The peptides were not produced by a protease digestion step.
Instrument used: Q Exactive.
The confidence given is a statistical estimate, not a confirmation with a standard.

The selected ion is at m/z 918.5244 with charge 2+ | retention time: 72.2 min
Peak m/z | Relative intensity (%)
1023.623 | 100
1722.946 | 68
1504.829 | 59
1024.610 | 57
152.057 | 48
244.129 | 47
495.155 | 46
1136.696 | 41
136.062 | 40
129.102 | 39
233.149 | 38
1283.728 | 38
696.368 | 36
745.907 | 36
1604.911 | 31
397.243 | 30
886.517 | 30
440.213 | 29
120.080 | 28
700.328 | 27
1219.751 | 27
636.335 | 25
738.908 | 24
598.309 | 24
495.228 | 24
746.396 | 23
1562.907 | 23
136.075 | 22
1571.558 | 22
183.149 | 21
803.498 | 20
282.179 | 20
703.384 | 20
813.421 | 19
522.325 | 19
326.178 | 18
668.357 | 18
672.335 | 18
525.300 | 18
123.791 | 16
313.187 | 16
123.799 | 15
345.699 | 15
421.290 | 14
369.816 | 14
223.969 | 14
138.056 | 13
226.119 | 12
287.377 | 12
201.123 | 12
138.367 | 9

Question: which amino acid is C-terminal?
Leucine or isoleucine (L/I)

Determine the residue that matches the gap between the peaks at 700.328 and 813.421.
A residue mass of 113.084, that of leucine or isoleucine (L/I), matches the observed gap of 113.093.

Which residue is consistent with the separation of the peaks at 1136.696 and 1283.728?
The separation is 147.032, consistent with methionine (M) with oxidation at residue mass 147.035.

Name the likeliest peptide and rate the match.
IPDGGLM[Oxidation]LPLREPVVTL
Confidence: 0.99

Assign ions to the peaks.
{"y2": 233.149, "y9": 1023.623, "y10": 1136.696, "y11": 1283.728, "y16": 1722.946, "b5": 440.213, "b7": 700.328, "b8": 813.421, "b13++": 703.384, "b14": 1504.829, "b7-CH4SO": 636.335, "a2": 183.149, "a7": 672.335, "parent-CH4SO++": 886.517, "int(PVVT)": 397.243}

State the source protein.
Coronin-1A (CORO1A, P31146), residues 111 to 127.

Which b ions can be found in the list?
b5, b7, b8, b13 and b14.